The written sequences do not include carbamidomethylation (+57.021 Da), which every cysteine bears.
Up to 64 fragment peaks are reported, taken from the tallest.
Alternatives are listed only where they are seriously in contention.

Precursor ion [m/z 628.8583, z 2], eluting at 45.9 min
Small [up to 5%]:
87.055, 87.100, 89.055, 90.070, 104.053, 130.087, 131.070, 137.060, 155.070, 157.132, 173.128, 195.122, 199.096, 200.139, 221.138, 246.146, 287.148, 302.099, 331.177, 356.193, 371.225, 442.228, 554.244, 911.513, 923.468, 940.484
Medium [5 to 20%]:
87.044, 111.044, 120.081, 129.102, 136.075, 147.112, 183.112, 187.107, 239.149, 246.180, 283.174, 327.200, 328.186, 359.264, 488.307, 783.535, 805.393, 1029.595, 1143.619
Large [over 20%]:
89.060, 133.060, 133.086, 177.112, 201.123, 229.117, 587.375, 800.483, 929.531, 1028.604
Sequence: IDVENVVELVK
P(correct): 99%
Mods: none
Elemental formula: C56H97N13O19
Theoretical neutral mass: 1255.7024 Da
Mass error: -0.3 ppm
Share of listed intensity explained: 40%
Bond coverage: 9 of 10
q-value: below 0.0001
Neutral mass: 1255.702 Da
Order not shown by the fragments: N5-V6
Peak annotations: 147.112 y1, 246.180 y2, 359.264 y3, 488.307 y4, 587.375 y5, 800.483 y7, 929.531 y8, 1028.604 y9, 1143.619 y10, 229.117 b2, 328.186 b3, 129.102 y1-18, 130.087 y1-17, 911.513 y8-18, 554.244 b5-17, 201.123 a2, 442.228 internal-VENV, 87.055 immonium N

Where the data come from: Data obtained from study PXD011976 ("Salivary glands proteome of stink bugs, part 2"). The sample derives from Nezara viridula. Sample conditions: material: salivary glands; sex and stage: mature female; extract: soluble protein extract, trypsin digest. Peptides were generated by digestion with trypsin. Instrument | Q Exactive Plus.